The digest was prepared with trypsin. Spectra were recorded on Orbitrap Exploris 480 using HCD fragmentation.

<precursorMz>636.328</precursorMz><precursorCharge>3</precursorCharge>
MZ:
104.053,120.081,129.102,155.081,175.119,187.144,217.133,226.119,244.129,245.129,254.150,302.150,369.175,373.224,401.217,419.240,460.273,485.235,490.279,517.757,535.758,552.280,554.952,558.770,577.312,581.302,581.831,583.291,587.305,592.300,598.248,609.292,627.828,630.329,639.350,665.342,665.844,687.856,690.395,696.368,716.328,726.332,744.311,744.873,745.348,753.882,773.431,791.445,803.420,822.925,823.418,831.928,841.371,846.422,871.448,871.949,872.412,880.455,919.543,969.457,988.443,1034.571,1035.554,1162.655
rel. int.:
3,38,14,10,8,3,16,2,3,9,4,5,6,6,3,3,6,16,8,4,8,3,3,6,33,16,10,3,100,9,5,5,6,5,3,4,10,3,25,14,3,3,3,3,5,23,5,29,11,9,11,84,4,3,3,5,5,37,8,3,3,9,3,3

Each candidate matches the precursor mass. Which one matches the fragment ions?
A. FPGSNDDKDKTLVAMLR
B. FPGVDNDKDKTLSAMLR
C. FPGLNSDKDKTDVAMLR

Result: B, FPGVDNDKDKTLSAMLR.

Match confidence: near certain, 99%
Peaks accounted for:
104.053,immonium M
120.081,immonium F
155.081,int(PG)
175.119,y1
217.133,a2
244.129,int(DK)
245.129,b2
254.150,int(PGV)
302.150,b3
369.175,int(PGVD)
373.224,a4
401.217,b4
419.240,y3
460.273,y8^2
490.279,y4
554.952,y15^3
558.770,b10^2
577.312,y5
581.831,y10^2
587.305,y16^3
598.248,int(PGVDND)
609.292,b11^2
630.329,precursor-18^3
639.350,y11^2
665.844,b12^2
687.856,y12-17^2
690.395,y6
696.368,y12^2
744.873,b14^2
753.882,y13^2
773.431,y7-18
791.445,y7
803.420,y14^2
822.925,y15-18^2
823.418,y15-17^2
831.928,y15^2
871.448,y16-18^2
871.949,y16-17^2
880.455,y16^2
919.543,y8
988.443,b9
1034.571,y9
1162.655,y10